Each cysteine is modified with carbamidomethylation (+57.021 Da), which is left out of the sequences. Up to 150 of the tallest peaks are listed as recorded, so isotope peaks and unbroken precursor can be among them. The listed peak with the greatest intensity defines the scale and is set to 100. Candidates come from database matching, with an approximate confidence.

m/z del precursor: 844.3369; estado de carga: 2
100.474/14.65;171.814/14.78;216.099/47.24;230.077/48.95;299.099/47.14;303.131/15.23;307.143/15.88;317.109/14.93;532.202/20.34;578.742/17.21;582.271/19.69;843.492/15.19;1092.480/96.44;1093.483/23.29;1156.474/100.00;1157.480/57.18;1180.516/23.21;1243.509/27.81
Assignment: DNSQSPSQM(+15.99)DQFCK, high, 90%
Theoretical neutral mass: 1686.6614 Da; Precursor mass error: -1.3 ppm; Bond coverage: 6 of 13; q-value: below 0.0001; Organism: Mus musculus
Fragment ions: 1156.47: y9; 1092.48: y9-CH4SO; 1157.48: y9 iso1; 230.08: b2; 216.10: int. SQ; 299.10: b3-H2O; 1243.51: y10; 1093.48: y9-CH4SO iso1; 532.20: b5; 582.27: y4; 578.74: y9^2; 307.14: y2; 303.13: int. SQS; 317.11: b3

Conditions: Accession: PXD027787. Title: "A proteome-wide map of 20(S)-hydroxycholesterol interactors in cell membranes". In terms of species, the sample is from Mus musculus. A biotinylated, photoreactive chemoproteomics probe mimicking the osteogenic oxysterol 20(S)-hydroxycholesterol was used to map its protein interactors in membranes of living mouse fibroblasts. Probe pulldowns with competition by 20(S)-hydroxycholesterol and related sterols were quantified by TMT multiplexing or label-free analysis. Digestion protease: trypsin. Precursor fragmentation: HCD.